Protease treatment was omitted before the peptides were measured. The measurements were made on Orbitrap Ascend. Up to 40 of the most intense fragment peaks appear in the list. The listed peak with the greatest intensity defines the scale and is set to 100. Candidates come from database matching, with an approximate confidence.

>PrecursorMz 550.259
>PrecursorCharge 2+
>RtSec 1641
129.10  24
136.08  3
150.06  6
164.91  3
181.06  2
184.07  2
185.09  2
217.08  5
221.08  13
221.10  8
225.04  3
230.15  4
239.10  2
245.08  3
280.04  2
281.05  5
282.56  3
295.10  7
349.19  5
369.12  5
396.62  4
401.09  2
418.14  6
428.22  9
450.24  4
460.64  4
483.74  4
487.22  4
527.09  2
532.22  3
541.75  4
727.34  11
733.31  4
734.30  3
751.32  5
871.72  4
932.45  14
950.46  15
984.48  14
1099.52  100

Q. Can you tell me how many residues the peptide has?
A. 9 residues long.

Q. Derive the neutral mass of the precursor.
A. Multiplying (m/z − 1.00728) by 2 gives a neutral mass of 1098.503 Da.

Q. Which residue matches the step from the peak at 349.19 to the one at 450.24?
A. Gap 101.05: threonine (T), residue mass 101.05.

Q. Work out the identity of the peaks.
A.
- Y immonium, 136.08
- y1, 150.06
- a2, 217.08
- y2, 221.10
- b2, 245.08
- y3, 349.19
- y7^2+, 428.22
- y4, 450.24
- y8-18^2+, 483.74
- b4, 487.22
- precursor-17^2+, 541.75
- y6, 727.34
- b6-18, 733.31
- b6-17, 734.30
- b6, 751.32
- b8-18, 932.45
- b8, 950.46
- y8, 984.48
- precursor, 1099.52

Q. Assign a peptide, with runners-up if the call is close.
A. DEKNYTKAM
Match confidence: firm, 99%